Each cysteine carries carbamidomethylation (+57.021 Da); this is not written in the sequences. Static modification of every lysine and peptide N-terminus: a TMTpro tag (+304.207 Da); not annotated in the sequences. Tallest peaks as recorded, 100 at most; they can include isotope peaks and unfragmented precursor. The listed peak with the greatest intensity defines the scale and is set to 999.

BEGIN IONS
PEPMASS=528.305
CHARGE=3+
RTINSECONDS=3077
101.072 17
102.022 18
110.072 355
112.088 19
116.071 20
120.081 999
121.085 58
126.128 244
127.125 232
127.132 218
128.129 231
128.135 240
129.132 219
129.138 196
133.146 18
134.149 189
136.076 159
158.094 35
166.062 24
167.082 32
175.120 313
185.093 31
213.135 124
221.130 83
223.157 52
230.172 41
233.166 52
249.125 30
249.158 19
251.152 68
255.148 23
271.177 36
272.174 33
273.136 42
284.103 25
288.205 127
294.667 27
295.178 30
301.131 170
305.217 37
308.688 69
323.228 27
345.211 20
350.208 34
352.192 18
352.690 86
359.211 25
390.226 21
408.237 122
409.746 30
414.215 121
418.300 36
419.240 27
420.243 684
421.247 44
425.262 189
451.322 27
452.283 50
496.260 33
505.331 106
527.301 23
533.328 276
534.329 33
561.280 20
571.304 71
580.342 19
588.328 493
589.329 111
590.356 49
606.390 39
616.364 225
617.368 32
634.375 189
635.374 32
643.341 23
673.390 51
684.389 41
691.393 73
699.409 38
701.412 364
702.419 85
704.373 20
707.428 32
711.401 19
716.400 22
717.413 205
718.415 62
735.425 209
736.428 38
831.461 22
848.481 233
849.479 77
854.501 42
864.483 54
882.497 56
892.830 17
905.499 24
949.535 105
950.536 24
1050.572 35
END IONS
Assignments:
  110.072 immonium H
  112.088 immonium R-NH3
  120.081 immonium F
  121.085 immonium F isotope
  126.128 reporter ion
  127.125 reporter ion
  127.132 reporter ion
  128.129 reporter ion
  128.135 reporter ion
  129.132 reporter ion
  129.138 reporter ion
  133.146 reporter ion
  134.149 reporter ion
  136.076 immonium Y
  158.094 y1-NH3
  175.120 y1
  213.135 y3^2
  221.130 internal TF-CO
  223.157 internal HL-CO
  249.125 internal TF
  251.152 internal HL
  271.177 y2-NH3
  273.136 internal YH-CO
  288.205 y2
  294.667 y4^2
  301.131 internal YH
  305.217 intact tag
  408.237 y3-NH3
  414.215 internal LYH
  420.243 b1
  421.247 b1 isotope
  425.262 y3
  505.331 a2
  527.301 internal LYHL
  533.328 b2
  534.329 b2 isotope
  561.280 internal FLYH
  571.304 y4-NH3
  588.328 y4
  589.329 y4 isotope
  616.364 b3-H2O
  617.368 b3-H2O isotope
  634.375 b3
  635.374 b3 isotope
  684.389 y5-NH3
  701.412 y5
  702.419 y5 isotope
  707.428 a4
  717.413 b4-H2O
  718.415 b4-H2O isotope
  735.425 b4
  736.428 b4 isotope
  831.461 y6-NH3
  848.481 y6
  849.479 y6 isotope
  854.501 a5
  864.483 b5-H2O
  882.497 b5
  949.535 y7
  950.536 y7 isotope
  1050.572 y8
Call: DLTTFLYHLR (confidence 99%)
Modifications: only the fixed ones | Calculated mass: 1581.8840 Da | Explained intensity: 88% | Bond coverage: 9 of 9 | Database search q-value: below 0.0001 | Protein: Solute carrier family 12 member 5 (Slc12a5, Q91V14) | Location: 897-906 | Species: Mus musculus | Observed mass: 1581.893 Da

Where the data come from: Sample species: Mus musculus. The sample: material: medial prefrontal cortex. Enzyme used for proteolysis: trypsin. Spectrometer: Orbitrap Fusion Lumos.